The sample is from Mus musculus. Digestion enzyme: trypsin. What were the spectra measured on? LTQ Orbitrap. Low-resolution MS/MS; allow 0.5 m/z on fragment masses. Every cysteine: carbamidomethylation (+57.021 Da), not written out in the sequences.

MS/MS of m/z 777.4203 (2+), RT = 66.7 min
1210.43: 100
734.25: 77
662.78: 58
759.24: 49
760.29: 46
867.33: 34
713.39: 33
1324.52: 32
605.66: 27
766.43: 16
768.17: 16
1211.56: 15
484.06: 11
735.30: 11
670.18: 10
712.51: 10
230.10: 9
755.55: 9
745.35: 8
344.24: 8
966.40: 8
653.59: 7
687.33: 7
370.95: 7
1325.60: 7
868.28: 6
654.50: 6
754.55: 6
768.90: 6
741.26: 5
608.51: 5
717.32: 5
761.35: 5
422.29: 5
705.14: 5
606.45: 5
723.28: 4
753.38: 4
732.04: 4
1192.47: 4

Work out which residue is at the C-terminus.
The residue is lysine (K).

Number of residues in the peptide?
15 residues in total.

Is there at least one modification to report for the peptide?
Yes, the peptide is modified: oxidation on M5 and a heavy SILAC label on K15.

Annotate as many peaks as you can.
y4 at 422.29, y6 at 608.51, y8 at 766.43, y9 at 867.33, y10 at 966.40, y10^2 at 484.06, y12 at 1210.43, y12^2 at 605.66, y13 at 1324.52, y13^2 at 662.78, b2 at 230.10, b3 at 344.24, b6 at 687.33, y12-H2O at 1192.47, b6-NH3 at 670.18, p-H2O^2 at 768.17, y9 13C at 868.28, y12 13C at 1211.56, y13 13C at 1325.60

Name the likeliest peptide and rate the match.
TQNPM[Oxidation]VTGTSVLGVK[Label:13C(6)]
Conf.: 0.98
Lower-ranked matches: none found

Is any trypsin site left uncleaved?
No missed cleavages.

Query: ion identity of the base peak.
mz=1210.43; ion=y12; description=the last 12 residues (PMVTGTSVLGVK), charge 1+

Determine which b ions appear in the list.
b2, b3 and b6.